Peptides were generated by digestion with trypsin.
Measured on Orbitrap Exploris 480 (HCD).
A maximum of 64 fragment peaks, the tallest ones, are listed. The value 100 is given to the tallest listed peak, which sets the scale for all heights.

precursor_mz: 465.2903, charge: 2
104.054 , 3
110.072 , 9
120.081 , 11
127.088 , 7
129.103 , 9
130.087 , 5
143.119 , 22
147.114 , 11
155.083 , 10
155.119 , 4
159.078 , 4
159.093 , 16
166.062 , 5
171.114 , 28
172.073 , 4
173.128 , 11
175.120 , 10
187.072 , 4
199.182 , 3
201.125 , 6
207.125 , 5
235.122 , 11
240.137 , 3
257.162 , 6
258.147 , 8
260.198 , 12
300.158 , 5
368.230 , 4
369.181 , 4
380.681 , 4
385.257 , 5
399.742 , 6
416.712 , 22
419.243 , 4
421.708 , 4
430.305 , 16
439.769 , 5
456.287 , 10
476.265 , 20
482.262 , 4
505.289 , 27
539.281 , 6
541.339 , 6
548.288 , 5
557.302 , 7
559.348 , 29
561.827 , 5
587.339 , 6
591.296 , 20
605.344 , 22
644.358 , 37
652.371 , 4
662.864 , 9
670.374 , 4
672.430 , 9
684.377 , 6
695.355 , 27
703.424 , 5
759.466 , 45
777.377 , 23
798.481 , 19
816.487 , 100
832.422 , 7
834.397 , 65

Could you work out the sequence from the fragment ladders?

Neutral mass 928.566 Da (precursor m/z 465.2903, 2+).

The y ladder begins at 19.018 (water plus a proton) and is read from the C-terminus:
y1 147.114: +128.096 = K
y2 260.198: +113.084 = L/I
y4 430.305: +170.107 = maybe A + V, or G + L/I; order not shown
y5 559.348: +129.043 = E
y6 672.430: +113.082 = L/I
y7 759.466: +87.036 = S
y8 816.487: +57.021 = G
Step from the final y ion to the whole peptide (MH+): 113.09 = L/I

With a proton (1.007) as the starting point, the b ladder from the N-terminus reads:
b2 171.114: +170.107 = maybe A + V, or G + L/I; order not shown
b3 258.147: +87.033 = S
b(n) 557.302: +299.155 = maybe L/I + W; order not shown
b(n) 670.374: +113.072 = L/I
From the last b ion up to MH+ less water: 241.19 = maybe K + L/I; order not shown

The complement of y 430.305 lies 57.03 from b 557.302: G

The peptide that matches is LGSLEGLLK, with a calculated mass of 928.559 Da. The ladders do not distinguish L from I.

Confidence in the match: 0.99
Fragment ions: 129.103 (y(1)-18); 130.087 (y(1)-17); 143.119 (a(2)); 147.114 (y(1)); 159.078 (internal EG-28); 171.114 (b(2)); 173.128 (internal SL-28); 187.072 (internal EG); 201.125 (internal SL); 240.137 (b(3)-18); 258.147 (b(3)); 260.198 (y(2)); 300.158 (internal LEG); 399.742 (y(8)-18^2); 430.305 (y(4)); 456.287 (p-18^2); 482.262 (b(5)-18); 539.281 (b(6)-18); 541.339 (y(5)-18); 557.302 (b(6)); 559.348 (y(5)); 652.371 (b(7)-18); 670.374 (b(7)); 672.430 (y(6)); 759.466 (y(7)); 798.481 (y(8)-18); 816.487 (y(8))